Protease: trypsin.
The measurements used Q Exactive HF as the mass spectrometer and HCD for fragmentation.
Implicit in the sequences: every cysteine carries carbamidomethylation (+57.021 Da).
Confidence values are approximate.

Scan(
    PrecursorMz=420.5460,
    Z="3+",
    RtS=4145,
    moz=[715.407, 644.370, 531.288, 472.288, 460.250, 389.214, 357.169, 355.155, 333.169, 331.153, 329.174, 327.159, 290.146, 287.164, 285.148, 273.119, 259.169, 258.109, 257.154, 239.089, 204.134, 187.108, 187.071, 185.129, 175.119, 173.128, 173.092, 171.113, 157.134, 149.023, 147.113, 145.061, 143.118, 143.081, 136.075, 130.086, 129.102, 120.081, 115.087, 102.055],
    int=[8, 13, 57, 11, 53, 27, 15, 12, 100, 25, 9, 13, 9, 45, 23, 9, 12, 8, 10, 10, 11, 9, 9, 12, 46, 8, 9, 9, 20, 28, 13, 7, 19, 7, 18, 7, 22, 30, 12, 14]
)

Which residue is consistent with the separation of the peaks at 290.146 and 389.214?
Between the peaks lies a gap of 99.068, matching valine (V), for which the residue mass is 99.068.

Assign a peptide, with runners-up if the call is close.
DGETAAALAAVDR (0.99)

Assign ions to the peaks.
| m/z | ion |
|---|---|
| 175.119 | y1 |
| 290.146 | y2 |
| 389.214 | y3 |
| 460.250 | y4 |
| 531.288 | y5 |
| 644.370 | y6 |
| 715.407 | y7 |
| 273.119 | y2-NH3 |
| 145.061 | a2 |
| 102.055 | imm. E |

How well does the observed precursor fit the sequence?
Referenced to the computed m/z of 420.5457, the error is +0.7 ppm.

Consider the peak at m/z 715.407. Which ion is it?
The peak at m/z 715.407 is y7: the last 7 residues (ALAAVDR), charge 1+.

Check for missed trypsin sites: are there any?
No site was missed.

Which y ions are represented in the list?
y1, y2, y3, y4, y5, y6 and y7.